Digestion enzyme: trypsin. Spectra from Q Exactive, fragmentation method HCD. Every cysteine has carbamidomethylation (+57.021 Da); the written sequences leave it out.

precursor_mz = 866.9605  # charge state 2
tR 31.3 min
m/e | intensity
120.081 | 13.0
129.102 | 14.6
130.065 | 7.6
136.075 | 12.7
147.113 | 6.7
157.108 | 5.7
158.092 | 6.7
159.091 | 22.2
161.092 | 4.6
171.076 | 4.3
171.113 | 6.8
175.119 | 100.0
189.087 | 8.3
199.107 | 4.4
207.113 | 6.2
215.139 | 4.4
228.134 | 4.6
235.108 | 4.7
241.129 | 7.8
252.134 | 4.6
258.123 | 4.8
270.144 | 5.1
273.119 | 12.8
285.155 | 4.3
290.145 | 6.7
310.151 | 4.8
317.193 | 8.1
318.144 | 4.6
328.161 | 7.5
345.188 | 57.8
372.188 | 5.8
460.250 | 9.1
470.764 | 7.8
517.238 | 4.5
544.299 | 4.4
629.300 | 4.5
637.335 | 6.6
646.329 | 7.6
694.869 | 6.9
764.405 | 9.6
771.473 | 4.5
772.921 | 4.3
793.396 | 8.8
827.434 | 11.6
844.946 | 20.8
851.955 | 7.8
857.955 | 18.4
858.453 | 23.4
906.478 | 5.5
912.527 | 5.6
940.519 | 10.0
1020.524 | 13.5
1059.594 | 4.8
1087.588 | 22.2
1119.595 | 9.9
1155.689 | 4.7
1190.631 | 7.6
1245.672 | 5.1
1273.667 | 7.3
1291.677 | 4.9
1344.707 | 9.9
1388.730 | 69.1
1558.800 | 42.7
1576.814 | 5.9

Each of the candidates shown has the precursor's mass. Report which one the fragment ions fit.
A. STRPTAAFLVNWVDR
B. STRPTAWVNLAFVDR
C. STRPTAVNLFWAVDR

C fits best. Ion types: b and y; matched: 12 for A, 12 for B and 24 for C.

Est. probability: 99%
What each peak is:
120.081: F immonium
157.108: y1-H2O
158.092: y1-NH3
159.091: W immonium
161.092: a2
171.076: b2-H2O
171.113: AV internal
175.119: y1
189.087: b2
199.107: PT internal
228.134: NL internal
252.134: PTA-H2O internal
258.123: WA internal
270.144: PTA internal
273.119: y2-NH3
285.155: AVN internal
290.145: y2
317.193: a3
328.161: b3-NH3
345.188: b3
372.188: y3-NH3
460.250: y4
470.764: b9++
544.299: b10++
629.300: y5-NH3
637.335: b11++
646.329: y5
694.869: y12++
764.405: y13-NH3++
772.921: y13++
793.396: y6
827.434: b8
857.955: prec-H2O++
858.453: prec-NH3++
906.478: y7
912.527: a9
940.519: b9
1020.524: y8
1059.594: a10
1087.588: b10
1119.595: y9
1190.631: y10
1245.672: a11
1273.667: b11
1291.677: y11
1344.707: b12
1388.730: y12
1558.800: b14